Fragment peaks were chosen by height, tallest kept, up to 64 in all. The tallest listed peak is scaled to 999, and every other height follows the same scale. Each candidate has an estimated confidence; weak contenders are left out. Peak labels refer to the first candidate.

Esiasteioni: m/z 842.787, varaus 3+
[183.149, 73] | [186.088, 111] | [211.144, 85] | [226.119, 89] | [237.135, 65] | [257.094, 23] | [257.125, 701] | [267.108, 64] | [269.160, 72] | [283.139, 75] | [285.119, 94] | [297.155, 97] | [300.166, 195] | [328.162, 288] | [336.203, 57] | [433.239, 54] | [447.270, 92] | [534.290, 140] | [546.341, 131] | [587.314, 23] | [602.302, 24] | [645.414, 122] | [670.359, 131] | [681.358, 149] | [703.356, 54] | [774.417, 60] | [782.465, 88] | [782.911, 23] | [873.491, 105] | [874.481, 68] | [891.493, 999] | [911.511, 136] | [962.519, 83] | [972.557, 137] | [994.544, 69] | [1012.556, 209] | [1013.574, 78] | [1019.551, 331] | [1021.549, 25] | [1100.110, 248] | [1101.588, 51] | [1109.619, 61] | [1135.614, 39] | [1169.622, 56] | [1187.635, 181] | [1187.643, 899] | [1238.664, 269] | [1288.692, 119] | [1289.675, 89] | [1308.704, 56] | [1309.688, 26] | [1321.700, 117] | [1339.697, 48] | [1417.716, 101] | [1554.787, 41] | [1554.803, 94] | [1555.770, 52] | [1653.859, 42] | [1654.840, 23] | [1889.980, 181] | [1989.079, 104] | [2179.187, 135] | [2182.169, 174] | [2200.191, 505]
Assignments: y4 at 433.239; y5 at 534.290; y6 at 681.358; y8 at 891.493; y9 at 962.519; y10 at 1019.551; y12 at 1187.643; y13 at 1288.692; y14 at 1417.716; y15 at 1554.787; y16 at 1653.859; y18 at 1889.980; y19 at 1989.079; y21++ at 1100.110; y22++ at 1135.614; b3 at 257.125; b4 at 328.162; b8 at 774.417; b9 at 873.491; b10 at 972.557; b11 at 1109.619; b12 at 1238.664; b13 at 1339.697; b13++ at 670.359; b16++ at 782.911; y8-NH3 at 874.481; y12-H2O at 1169.622; y21-NH3 at 2182.169; b13-H2O at 1321.700; a4 at 300.166; PI-CO internal at 183.149; AN internal at 186.088; PI internal at 211.144; PAG internal at 226.119; VH internal at 237.135; HE internal at 267.108; NAP internal at 283.139; PAGA internal at 297.155; VHV internal at 336.203; PIVH internal at 447.270; PIVHV internal at 546.341
Best hit: AANAPIVHVVHETPAGAPLFTQGTK
Assignment confidence: very high, 99%
Lower-ranked matches: none in contention
Mods: none
Formula: C114H180N32O33
Monoisotopic mass: 2525.3391 Da
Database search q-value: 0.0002
From protein: Isochorismatase-like domain-containing protein (BJF96_g6706, A0A2J8BZ18)
Residues: 57-81
Protein's organism: Verticillium dahliae
Measured neutral mass: 2525.339 Da

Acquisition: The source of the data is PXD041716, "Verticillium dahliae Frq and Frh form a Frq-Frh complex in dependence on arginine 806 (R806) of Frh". Organism of origin: Verticillium dahliae JR2. Sample details: strain: JR2; material: mycelium; medium: simulated xylem medium; time: 2 days; extract: GFP pull-down eluate. For digestion, trypsin was used. The data come from Q Exactive HF. Peaks come from MaxQuant's processed lists, in which most multiply charged fragments are given as 1+.